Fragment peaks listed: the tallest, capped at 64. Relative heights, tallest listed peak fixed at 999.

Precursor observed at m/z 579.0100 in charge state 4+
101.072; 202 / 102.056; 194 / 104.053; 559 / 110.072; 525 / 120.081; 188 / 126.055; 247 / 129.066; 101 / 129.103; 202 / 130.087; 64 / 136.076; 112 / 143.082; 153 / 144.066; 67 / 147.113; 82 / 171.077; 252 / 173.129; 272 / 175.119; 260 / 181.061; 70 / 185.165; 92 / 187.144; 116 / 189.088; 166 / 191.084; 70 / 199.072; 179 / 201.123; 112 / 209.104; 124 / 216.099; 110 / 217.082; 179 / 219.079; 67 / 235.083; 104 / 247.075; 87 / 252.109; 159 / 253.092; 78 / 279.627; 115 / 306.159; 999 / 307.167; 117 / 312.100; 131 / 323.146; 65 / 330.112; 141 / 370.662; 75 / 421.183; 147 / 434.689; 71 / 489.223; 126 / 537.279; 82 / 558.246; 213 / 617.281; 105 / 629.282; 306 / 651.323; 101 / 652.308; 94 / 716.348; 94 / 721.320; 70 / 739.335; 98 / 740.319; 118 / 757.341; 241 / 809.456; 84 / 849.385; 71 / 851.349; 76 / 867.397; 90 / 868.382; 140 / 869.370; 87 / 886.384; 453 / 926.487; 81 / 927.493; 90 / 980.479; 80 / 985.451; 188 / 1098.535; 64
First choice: ESMDTIN[Deamidated]HASQLVEQAHDMR [fair] or ESMDTINHASQ[Deamidated]LVEQAHDMR [speculative]
Positional isomers that this scan does not fully resolve.
From protein: Laminin subunit alpha-4 (LAMA4, Q16363) | Protein positions: 373-392
Labelled peaks (first sequence): 306.159 y2, 104.053 imm. M, 110.072 imm. H, 886.384 y7, 629.282 y5, 175.119 y1, 757.341 y6, 558.246 y4, 101.072 imm. Q, 102.056 a1, 985.451 y8, 199.072 b2-H2O, 217.082 b2, 189.088 a2, 421.183 y3, 330.112 b3-H2O, 868.382 y7-H2O, 209.104 internal-HA, 740.319 y6-NH3, 279.627 y4²⁺, 216.099 internal-SQ, 739.335 y6-H2O, 247.075 internal-MD, 253.092 internal-N[Deamidated]H, 370.662 y6-NH3²⁺, 434.689 y7-H2O²⁺, 191.084 internal-SM-CO, 219.079 internal-SM, 1098.535 y9

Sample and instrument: The sample was prepared from Homo sapiens. Culture supernatant (secretome) of primary HUVECs, protein digestion, shotgun LC-MS/MS on a Q Exactive orbitrap. The sample: strain: HUVEC (primary human umbilical vein endothelial cells); treatment: untreated; method: shotgun LC-MS/MS, Q Exactive. The digestion used trypsin. Fragmented using HCD.